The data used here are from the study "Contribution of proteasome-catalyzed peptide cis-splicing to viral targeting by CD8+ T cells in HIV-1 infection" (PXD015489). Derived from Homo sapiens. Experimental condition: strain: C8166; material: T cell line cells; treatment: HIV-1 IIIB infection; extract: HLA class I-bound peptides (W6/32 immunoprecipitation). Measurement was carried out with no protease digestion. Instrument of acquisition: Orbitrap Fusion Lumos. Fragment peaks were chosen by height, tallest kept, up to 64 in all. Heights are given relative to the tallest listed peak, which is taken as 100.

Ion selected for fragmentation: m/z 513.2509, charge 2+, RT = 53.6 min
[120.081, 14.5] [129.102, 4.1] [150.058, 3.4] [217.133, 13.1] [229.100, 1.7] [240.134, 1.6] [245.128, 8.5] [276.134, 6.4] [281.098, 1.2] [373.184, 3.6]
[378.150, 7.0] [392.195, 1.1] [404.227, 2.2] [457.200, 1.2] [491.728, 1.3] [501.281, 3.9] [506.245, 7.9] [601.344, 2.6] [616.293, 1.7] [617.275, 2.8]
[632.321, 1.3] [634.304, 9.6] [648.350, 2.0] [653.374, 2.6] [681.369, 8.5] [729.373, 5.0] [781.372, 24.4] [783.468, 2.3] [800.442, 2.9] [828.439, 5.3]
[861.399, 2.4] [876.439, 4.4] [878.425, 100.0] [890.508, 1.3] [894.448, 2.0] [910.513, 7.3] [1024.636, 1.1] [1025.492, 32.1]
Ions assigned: 150.058: y1 +M; 281.098: y2 +M; 378.150: y3 +P; 506.245: y4 +K; 634.304: y5 +Q; 781.372: y6 +F; 878.425: y7 +P; 245.128: b2 +FP; 392.195: b3 +F; 648.350: b5 +QK; 876.439: b7 +PM; 617.275: y5-17; 861.399: y7-17; 217.133: a2; 1025.492: p; 229.100: internal PM; 276.134: internal FQ; 373.184: internal PFQ; 404.227: internal FQK; 501.281: internal PFQK; 729.373: internal PFQKPM; 120.081: imm(F)
Sequences that fit: {"FPFQKPMM": "firm, 99%"}
PTMs: none; Molecular formula: C49H72N10O10S2; Precursor mass error: -0.2 ppm; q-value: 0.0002; Protein's organism: Homo sapiens; Order not shown by the fragments: none